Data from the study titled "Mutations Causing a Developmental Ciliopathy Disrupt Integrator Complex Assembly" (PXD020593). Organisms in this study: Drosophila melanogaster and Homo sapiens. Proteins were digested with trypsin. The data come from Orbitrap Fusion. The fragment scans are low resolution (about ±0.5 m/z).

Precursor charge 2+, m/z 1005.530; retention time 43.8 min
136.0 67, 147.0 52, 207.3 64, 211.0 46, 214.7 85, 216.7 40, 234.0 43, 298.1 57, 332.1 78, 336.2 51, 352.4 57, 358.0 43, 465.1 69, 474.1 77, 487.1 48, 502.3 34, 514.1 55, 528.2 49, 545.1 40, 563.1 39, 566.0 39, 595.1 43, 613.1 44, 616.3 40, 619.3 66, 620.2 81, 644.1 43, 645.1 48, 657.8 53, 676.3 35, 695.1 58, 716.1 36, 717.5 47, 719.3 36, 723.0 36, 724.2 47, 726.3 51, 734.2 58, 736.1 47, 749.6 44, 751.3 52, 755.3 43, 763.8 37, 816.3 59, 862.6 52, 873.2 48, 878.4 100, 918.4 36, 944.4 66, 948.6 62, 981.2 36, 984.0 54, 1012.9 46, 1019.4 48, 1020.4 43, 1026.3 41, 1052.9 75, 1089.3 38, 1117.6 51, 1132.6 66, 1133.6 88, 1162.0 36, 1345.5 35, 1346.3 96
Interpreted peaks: 147.0 [y1] | 336.2 [b3] | 566.0 [b5] | 616.3 [y11^2] | 619.3 [y5] | 723.0 [y13^2] | 878.4 [b8] | 918.4 [y8] | 1019.4 [y9] | 1132.6 [y10] | 1345.5 [y12]
Possible peptides: {"YATDDVNVITTVVLDLMK": "98%"}
Modified residues: none | Molecular formula: C89H148N20O30S | Calculated mass: 2009.0391 Da | Matched intensity: 17% | Observed mass: 2009.045 Da